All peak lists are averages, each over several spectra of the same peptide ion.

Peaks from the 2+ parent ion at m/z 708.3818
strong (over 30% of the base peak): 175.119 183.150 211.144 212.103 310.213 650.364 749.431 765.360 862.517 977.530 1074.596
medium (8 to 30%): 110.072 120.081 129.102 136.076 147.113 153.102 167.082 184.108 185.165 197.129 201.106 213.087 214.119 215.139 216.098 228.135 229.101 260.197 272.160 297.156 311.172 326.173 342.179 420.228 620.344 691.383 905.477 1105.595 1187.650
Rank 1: PNVTVDVASLC[+57.0215]LK - very high
Molecular formula: C61H106N16O20S
Calculated mass: 1414.7490 Da
Share of listed intensity explained: 27%
Cleavages seen: 8 of 12
Order taken from the database: P1-N2, T4-V5, D6-V7, S9-L10
Labelled peaks: 129.102 is y1-H2O, 147.113 is y1, 184.108 is a2, 212.103 is b2, 260.197 is y2, 272.160 is int. ASL, 311.172 is b3, 420.228 is y3, 620.344 is y5, 691.383 is y6, 905.477 is y8, 1105.595 is y10

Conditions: The biological source of the sample is Escherichia coli. Fragmented using HCD.